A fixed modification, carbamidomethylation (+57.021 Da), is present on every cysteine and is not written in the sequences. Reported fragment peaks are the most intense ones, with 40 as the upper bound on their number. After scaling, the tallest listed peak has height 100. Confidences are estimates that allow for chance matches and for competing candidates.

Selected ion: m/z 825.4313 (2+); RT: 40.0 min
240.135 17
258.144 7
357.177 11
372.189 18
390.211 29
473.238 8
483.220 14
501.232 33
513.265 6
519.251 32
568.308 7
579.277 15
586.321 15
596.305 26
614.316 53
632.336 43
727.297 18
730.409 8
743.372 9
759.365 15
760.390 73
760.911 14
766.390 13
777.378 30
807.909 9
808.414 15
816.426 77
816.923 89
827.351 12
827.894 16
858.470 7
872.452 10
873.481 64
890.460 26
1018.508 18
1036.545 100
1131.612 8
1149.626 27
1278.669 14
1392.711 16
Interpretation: unassigned
Precursor neutral mass: 1648.848 Da

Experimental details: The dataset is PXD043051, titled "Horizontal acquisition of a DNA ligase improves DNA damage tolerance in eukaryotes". This one is from Adineta vaga. Enzyme used for proteolysis: trypsin. The spectra were recorded on timsTOF Pro.